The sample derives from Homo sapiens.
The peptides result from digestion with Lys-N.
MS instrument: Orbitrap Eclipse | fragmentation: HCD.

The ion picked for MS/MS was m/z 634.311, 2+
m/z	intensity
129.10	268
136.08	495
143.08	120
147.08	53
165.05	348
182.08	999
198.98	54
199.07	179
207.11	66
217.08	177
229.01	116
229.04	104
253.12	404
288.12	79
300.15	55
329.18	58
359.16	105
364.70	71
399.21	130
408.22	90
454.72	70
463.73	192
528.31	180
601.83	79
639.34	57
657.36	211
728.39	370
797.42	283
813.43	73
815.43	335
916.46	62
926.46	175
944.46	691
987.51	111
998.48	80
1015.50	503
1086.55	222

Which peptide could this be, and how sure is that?
#1 KNSVVEASEAAY, 0.99

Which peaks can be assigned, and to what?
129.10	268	?
136.08	495	Y immonium
143.08	120	internal AA
147.08	53	?
165.05	348	?
182.08	999	y1
198.98	54	?
199.07	179	internal SE-18
207.11	66	?
217.08	177	internal SE
229.01	116	?
229.04	104	?
253.12	404	y2
288.12	79	internal EAS
300.15	55	internal VEA
329.18	58	b6^2
359.16	105	internal ASEA
364.70	71	b7^2
399.21	130	b8-18^2
408.22	90	b8^2
454.72	70	?
463.73	192	b9-18^2
528.31	180	b5
601.83	79	?
639.34	57	b6-18
657.36	211	b6
728.39	370	b7
797.42	283	b8-18
813.43	73	?
815.43	335	b8
916.46	62	?
926.46	175	b9-18
944.46	691	b9
987.51	111	a10
998.48	80	b10-17
1015.50	503	b10
1086.55	222	b11

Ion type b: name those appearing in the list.
b5, b6, b7, b8, b9, b10 and b11.

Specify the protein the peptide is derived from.
14-3-3 protein eta (YWHAH, Q04917), residues 143 to 154.

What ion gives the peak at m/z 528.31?
m/z 528.31 corresponds to b5, i.e. the first 5 residues (KNSVV), charge 1+.

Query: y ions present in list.
y1 and y2.